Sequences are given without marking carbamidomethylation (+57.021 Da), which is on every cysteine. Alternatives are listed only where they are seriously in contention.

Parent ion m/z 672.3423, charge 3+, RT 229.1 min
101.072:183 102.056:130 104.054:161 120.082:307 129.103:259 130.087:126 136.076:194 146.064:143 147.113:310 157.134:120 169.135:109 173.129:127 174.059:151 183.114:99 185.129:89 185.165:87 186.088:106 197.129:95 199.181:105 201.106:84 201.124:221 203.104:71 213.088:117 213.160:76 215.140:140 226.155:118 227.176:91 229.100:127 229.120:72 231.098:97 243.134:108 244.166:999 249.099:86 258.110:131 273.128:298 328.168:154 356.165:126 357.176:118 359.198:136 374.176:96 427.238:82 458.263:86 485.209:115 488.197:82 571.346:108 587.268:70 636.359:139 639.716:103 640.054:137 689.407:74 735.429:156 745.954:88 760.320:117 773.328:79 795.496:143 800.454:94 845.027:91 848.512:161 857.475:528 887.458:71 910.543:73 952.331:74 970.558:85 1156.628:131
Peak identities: 147.113: y1 +K, 244.166: y2 +P, 359.198: y3 +D, 458.263: y4 +V, 571.346: y5 +L, 800.454: y7 +QT, 857.475: y8 +G, 970.558: y9 +I, 1156.628: y11 +DA, 174.059: b1 +(+42.01)-M, 273.128: b2 +V, 374.176: b3 +T, 760.320: b6 +EQE, 129.103: y1-H2O, 130.087: y1-NH3, 226.155: y2-H2O, 356.165: b3-H2O, 485.209: b4-H2O, 146.064: a1, 157.134: int. AI-CO, 173.129: int. VT-CO, 183.114: int. VT-H2O, 185.129: int. AI, 185.165: int. LV-CO, 186.088: int. GQ, 197.129: int. TL-H2O, 201.124: int. VT, 203.104: int. TE-CO, 213.088: int. DP, 213.160: int. LV, 215.140: int. TL, 229.120: int. EV, 231.098: int. TE, 258.110: int. EQ, 357.176: int. QEV, 488.197: int. TEQE, 101.072: Q immonium, 102.056: E immonium, 104.054: M immonium
Ranking:
- (+42.01)-MVTEQEVDAIGQTLVDPK: 99%
Theoretical neutral mass: 2013.9929 Da
Precursor mass error: +6.0 ppm
Matched intensity: 69%
Cleavages seen: 13 of 17
Source protein: Deoxyhypusine hydroxylase (DOHH, Q9BU89)
Residues: 1-18

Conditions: The sample under study is from Homo sapiens. The sample: material: cell line; clinical group: cervical cancer; strain: ME180C13. Proteolytic enzyme: trypsin. Note that fragmentation was by HCD.